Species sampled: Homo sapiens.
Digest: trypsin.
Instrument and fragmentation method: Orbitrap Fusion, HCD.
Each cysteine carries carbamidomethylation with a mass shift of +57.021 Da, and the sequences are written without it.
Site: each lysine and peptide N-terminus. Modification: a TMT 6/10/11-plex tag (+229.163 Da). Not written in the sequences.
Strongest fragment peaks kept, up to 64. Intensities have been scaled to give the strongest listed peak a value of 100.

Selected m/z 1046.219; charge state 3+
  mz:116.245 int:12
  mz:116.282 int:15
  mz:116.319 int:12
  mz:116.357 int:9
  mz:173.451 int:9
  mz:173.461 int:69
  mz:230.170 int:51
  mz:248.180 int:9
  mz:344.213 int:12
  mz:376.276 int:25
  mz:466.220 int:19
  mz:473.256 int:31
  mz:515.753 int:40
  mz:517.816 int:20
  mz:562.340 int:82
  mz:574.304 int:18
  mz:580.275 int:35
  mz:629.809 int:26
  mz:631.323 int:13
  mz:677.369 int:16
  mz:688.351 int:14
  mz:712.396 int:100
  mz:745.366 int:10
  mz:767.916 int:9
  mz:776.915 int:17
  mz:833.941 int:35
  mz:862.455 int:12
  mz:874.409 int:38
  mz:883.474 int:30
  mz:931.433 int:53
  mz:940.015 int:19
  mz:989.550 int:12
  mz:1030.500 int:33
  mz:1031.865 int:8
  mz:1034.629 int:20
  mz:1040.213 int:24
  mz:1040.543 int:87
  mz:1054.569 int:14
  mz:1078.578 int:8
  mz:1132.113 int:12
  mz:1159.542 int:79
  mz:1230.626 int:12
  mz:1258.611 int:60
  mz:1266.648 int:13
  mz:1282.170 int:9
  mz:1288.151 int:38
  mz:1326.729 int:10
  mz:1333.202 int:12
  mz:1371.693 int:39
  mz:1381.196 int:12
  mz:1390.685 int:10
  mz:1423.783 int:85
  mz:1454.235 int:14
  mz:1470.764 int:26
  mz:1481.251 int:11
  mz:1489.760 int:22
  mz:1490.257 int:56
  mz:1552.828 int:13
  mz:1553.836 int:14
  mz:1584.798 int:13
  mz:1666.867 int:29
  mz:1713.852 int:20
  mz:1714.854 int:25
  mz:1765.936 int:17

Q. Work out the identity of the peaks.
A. y1 at 376.276, y3 at 562.340, y4 at 677.369, y5 at 1034.629, y5²⁺ at 517.816, y7 at 1326.729, y8 at 1423.783, y8²⁺ at 712.396, y9 at 1552.828, y9²⁺ at 776.915, y10 at 1666.867, y10²⁺ at 833.941, y11 at 1765.936, y11²⁺ at 883.474, y12²⁺ at 940.015, y13²⁺ at 989.550, y16²⁺ at 1132.113, y20²⁺ at 1282.170, b1 at 344.213, b2 at 473.256, b3 at 574.304, b4 at 631.323, b5 at 688.351, b6 at 745.366, b7 at 874.409, b8 at 931.433, b9 at 1030.500, b10 at 1159.542, b11 at 1258.611, b12 at 1371.693, b13 at 1470.764, b14 at 1584.798, b15 at 1713.852, b19²⁺ at 1230.626, b20²⁺ at 1288.151, y9-H2O²⁺ at 767.916, prec-H2O³⁺ at 1040.213, prec-NH3³⁺ at 1040.543, internal PYEKD at 862.455, intact tag at 230.170, y9 13C at 1553.836, b15 13C at 1714.854

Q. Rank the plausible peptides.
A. NETGGGEGVEVLVNEPYEKDGEK
Certainty: 99%
Could also be: nothing close